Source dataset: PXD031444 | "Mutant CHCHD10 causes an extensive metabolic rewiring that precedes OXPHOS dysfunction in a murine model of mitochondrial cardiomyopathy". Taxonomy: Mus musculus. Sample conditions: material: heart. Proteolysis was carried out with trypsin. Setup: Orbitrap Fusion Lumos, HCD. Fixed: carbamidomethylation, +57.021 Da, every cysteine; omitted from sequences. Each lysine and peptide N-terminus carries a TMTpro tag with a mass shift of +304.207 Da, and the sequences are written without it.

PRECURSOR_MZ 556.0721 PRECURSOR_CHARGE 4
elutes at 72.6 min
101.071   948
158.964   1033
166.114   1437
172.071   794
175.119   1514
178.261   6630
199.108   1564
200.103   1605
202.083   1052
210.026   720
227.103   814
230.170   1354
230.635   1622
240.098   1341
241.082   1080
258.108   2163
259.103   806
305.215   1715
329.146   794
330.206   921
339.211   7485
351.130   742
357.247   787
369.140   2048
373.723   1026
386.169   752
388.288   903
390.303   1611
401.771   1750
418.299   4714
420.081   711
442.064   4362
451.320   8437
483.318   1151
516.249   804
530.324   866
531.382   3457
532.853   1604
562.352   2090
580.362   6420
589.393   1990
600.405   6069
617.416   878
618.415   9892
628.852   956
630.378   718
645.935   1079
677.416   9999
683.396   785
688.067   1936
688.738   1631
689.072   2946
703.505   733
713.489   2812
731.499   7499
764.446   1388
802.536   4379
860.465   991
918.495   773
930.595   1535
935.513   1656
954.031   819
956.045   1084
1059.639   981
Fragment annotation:
  451.320 y1 +K
  580.362 y2 +E
  677.416 y3 +P
  339.211 y3^2
  764.446 y4 +S
  935.513 y6 +GN
  418.299 b1 +I
  531.382 b2 +L
  618.415 b3 +S
  731.499 b4 +L
  802.536 b5 +A
  930.595 b6 +Q
  1059.639 b7 +E
  562.352 y2-H2O
  330.206 y3-H2O^2
  373.723 y4-H2O^2
  600.405 b3-H2O
  713.489 b4-H2O
  390.303 a1
  703.505 a4
  172.071 int GN
  199.108 int PE-CO
  200.103 int AQ
  202.083 int NS
  227.103 int PE
  240.098 int QE-H2O
  258.108 int QE
  259.103 int GNS
  329.146 int AQE
  386.169 int QEQ
  101.071 Imm-Q
  305.215 tag ion
Candidate: ILSLAQEQVGNSPEK
Probability correct: 0.99
PTMs: only the fixed ones
Calculated mass: 2220.2611 Da
Backbone bonds with an ion: 12 of 14
Measured neutral mass: 2220.259 Da
Stretches of unproven order: Q8-V9, G10-N11